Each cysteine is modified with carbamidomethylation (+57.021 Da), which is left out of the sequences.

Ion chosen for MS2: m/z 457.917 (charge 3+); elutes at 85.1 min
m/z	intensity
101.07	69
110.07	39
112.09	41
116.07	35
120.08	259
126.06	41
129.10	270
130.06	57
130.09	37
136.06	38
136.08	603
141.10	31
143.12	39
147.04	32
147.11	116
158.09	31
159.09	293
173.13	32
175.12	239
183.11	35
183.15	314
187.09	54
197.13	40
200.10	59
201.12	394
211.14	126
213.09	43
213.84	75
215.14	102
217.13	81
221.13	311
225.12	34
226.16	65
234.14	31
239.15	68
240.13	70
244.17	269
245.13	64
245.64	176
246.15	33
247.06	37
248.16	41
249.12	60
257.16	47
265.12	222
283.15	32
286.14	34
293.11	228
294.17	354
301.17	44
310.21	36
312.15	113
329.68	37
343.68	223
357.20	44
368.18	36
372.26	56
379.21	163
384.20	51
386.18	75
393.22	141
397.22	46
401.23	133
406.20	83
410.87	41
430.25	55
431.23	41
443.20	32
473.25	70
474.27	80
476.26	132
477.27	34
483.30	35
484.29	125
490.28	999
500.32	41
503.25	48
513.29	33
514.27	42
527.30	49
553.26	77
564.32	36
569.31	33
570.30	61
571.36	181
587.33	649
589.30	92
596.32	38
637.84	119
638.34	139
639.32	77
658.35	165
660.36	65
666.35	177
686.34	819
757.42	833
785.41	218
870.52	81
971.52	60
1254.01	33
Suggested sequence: PFRPMGVPPFAR (99%)
Mods: none
Matched intensity: 46%
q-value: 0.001
Order taken from the database: P4-G6, F10-A11
Fragment annotation: 112.09: imm. R-17 | 120.08: imm. F | 158.09: y1-17 | 175.12: y1 | 217.13: a2 | 245.13: b2 | 245.64: y4^2 | 294.17: y5^2 | 343.68: b6^2 | 384.20: b3-17 | 393.22: y3 | 401.23: b3 | 473.25: y4-17 | 490.28: y4 | 564.32: y10^2 | 570.30: y5-17 | 587.33: y5 | 637.84: y11^2 | 638.34: y11^2 isotope | 658.35: a6 | 686.34: b6 | 757.42: a7 | 785.41: b7 | 971.52: y9

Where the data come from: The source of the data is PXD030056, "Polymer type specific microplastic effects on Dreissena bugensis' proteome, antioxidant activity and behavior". Derived from Dreissena rostriformis bugensis. Conditions of this sample: material: digestive gland. The protease used was trypsin. For these measurements the instrument was Q Exactive HF-X.